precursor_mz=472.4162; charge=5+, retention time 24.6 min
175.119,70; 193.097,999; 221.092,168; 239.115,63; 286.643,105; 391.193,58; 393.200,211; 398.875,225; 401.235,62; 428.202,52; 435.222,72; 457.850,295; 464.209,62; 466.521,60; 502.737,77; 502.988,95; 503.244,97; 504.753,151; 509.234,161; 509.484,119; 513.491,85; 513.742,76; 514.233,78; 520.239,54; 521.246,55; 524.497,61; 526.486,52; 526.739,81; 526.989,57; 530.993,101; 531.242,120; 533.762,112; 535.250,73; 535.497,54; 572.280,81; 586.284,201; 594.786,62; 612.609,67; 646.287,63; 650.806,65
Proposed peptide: GYSPTHR[Deamidated]EEEYGKNHHNSSK
Conf.: outside chance
Competing matches: GYSPTHREEEYGKNHHNSSK at M+1, outside chance
Deamidation and a 13C precursor both add about 1 Da.
Precursor neutral mass: 2357.045 Da
Matched peaks under the best match: {"a2": 193.097, "y10 2+": 586.284, "b2": 221.092, "y9 2+": 504.753, "y5 2+": 286.643, "y5": 572.280, "y4": 435.222, "y11 2+": 650.806, "int TH": 239.115, "y10 3+": 391.193, "y13 3+": 520.239}

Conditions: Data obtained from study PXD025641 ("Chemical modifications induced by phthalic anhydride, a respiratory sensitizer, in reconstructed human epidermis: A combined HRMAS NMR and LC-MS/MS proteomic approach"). Organism: Homo sapiens. The sample: material: reconstructed human epidermis. Cleaved with trypsin. The mass spectrometer was Q Exactive HF.